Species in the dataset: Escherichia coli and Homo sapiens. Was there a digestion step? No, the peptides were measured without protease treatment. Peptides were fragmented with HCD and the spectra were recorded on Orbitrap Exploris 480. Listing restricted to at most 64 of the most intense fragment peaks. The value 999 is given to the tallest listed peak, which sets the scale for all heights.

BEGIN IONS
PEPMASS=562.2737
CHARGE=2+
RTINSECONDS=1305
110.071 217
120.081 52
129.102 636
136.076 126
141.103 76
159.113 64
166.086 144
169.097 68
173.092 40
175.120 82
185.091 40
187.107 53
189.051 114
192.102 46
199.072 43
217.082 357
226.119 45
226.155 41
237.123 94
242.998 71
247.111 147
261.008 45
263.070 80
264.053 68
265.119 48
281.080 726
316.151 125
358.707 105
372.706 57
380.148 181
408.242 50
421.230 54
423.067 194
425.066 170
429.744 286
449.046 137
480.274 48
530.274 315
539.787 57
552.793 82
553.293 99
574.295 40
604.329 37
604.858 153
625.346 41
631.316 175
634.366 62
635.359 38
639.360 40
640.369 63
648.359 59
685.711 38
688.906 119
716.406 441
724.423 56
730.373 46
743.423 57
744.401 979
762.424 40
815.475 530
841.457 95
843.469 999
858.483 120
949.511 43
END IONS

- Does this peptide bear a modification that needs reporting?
  Yes, it carries oxidation on M10.

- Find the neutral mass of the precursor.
  The value is 1122.533 Da, the product of (m/z − 1.00728) and 2.

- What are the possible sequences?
  - ASGRTTGIVM(ox)D | very strong

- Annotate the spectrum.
  y(2) = 281.080, y(3) = 380.148, b(6) = 574.295, b(7) = 631.316, b(8) = 744.401, b(8) 2+ = 372.706, b(9) = 843.469, y(2)-CH4SO = 217.082, y(2)-H2O = 263.070, y(3)-CH4SO = 316.151, a(8) = 716.406, a(9) = 815.475, p-CH4SO 2+ = 530.274

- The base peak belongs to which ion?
  The ion observed at m/z 843.469 is b(9). It represents the first 9 residues (ASGRTTGIV), charge 1+.

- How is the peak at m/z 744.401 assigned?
  m/z 744.401 is assigned as b(8), that is, the first 8 residues (ASGRTTGI), charge 1+.

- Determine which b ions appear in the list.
  b6, b7, b8 and b9.